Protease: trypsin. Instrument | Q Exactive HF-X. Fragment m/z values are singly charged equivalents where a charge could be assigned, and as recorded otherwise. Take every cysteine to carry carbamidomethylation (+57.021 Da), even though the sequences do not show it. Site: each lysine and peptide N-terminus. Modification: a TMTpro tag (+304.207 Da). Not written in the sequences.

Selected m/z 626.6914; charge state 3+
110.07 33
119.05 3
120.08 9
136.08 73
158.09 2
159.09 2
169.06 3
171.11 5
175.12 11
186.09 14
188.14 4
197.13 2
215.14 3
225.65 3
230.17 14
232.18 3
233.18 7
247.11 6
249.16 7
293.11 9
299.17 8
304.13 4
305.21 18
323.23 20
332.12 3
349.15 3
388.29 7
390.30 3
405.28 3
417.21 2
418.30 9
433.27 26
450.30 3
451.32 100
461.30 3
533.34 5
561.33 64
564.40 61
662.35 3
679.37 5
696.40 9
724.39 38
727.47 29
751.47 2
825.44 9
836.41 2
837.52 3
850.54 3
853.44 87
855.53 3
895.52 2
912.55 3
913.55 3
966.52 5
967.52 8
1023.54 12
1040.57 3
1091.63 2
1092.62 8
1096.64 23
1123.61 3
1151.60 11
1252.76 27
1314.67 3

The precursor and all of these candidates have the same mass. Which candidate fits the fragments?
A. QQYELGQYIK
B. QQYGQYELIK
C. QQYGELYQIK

QQYELGQYIK (A). Matched ions (b and y): 13 for A, 6 for B and 8 for C.

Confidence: very high, 99%
Assignments: y1 451.32, y2 564.40, y3 727.47, y4 855.53, y5 912.55, b1 433.27, b2 561.33, b3 724.39, b4 853.44, b5 966.52, b6 1023.54, b7 1151.60, b8 1314.67, y4-H2O 837.52, y5-NH3 895.52, b4-NH3 836.41, a1 405.28, a2 533.34, a3 696.40, a4 825.44, a7 1123.61, internal GQ-CO 158.09, internal LG 171.11, internal GQ 186.09, internal YE 293.11, internal LGQ 299.17, internal GQY 349.15, Y immonium 136.08, intact tag 305.21